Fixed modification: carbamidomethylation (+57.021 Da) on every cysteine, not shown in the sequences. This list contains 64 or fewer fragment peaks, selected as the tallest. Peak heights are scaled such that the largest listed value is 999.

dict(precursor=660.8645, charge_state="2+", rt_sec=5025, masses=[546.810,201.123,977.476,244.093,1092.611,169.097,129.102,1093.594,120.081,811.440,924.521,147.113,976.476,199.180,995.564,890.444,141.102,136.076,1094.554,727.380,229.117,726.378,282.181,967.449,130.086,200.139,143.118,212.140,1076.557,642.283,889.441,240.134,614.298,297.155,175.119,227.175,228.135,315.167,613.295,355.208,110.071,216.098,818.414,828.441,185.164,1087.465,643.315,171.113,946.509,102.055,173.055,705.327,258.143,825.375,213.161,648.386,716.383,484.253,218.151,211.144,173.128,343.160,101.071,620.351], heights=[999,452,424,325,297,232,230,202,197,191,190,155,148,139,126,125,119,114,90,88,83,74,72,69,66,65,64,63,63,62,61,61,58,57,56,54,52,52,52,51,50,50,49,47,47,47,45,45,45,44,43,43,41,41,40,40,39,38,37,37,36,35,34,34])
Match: DIPAIYEMLKK
Match probability: 0.99
Modified residues: none
Molecular formula: C61H101N13O17S
Calculated monoisotopic mass: 1319.7159 Da
Precursor error: -1.1 ppm
Cleavages seen: 5 of 10
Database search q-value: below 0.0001
Observed mass: 1319.714 Da
Order not fixed by the main ion series: D1-I2, Y6-K10
Peak annotations:
102.055	immonium E
129.102	y1-H2O+
130.086	y1-NH3+
136.076	immonium Y
147.113	y1+
201.123	a2+
229.117	b2+
282.181	int. IPA
546.810	y9++
705.327	int. PAIYEM
811.440	y6+
924.521	y7+
995.564	y8+
1092.611	y9+

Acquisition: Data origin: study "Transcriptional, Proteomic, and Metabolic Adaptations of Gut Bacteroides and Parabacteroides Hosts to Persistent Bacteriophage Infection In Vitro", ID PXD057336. The protein sample was treated with trypsin for digestion. Precursors were fragmented using HCD; instrument: Orbitrap Exploris 480.